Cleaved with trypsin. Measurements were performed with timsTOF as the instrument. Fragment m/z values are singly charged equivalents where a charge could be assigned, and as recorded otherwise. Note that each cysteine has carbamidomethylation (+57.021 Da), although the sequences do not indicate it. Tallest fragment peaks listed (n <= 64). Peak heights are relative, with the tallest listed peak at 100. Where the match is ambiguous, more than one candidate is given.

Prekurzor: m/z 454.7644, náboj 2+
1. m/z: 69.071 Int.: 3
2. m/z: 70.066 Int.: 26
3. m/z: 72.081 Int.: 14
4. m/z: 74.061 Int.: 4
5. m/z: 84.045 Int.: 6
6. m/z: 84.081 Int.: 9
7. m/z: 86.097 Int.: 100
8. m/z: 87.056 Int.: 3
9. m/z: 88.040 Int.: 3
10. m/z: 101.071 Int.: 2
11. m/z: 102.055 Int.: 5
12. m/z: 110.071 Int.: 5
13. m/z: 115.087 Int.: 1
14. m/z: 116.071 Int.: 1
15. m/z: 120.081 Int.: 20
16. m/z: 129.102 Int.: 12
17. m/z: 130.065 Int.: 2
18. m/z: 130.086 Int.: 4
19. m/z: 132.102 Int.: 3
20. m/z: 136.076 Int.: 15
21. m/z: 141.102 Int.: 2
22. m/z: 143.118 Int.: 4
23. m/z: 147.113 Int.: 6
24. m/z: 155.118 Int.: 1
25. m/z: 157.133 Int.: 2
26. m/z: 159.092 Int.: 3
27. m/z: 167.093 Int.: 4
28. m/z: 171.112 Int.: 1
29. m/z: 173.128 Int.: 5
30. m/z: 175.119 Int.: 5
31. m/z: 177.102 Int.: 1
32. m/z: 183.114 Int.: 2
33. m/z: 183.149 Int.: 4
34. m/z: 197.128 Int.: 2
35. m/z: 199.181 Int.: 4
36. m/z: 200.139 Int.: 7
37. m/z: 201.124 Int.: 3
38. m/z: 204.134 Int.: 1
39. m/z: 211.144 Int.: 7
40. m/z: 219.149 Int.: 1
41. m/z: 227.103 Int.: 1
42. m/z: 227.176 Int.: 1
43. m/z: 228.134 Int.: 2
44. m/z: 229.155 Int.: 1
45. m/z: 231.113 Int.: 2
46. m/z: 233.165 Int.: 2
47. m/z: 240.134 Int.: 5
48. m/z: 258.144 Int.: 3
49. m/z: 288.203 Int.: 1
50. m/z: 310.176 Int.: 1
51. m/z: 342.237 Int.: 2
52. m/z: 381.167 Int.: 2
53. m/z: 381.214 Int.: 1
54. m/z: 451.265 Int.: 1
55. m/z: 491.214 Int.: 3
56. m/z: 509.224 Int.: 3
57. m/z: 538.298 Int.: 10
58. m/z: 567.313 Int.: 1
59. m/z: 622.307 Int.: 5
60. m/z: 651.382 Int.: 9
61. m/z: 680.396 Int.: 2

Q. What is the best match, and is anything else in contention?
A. GSILSYLR
Certainty: 0.98
Other possibilities: none

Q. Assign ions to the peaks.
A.
  175.12 y1
  288.20 y2
  451.27 y3
  538.30 y4
  651.38 y5
  258.14 b3
  240.13 b3-H2O
  173.13 SI-CO internal
  183.11 SI-H2O internal
  199.18 IL-CO internal
  201.12 SI internal
  227.18 IL internal
  86.10 imm(L/I)
  136.08 imm(Y)

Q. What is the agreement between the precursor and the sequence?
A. The theoretical value, m/z 454.7636, yields a relative error of +1.7 ppm.

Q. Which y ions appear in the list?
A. y1, y2, y3, y4 and y5.

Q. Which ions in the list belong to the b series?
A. b3.

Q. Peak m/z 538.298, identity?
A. m/z 538.298 is labelled y4, which refers to the last 4 residues (SYLR), charge 1+.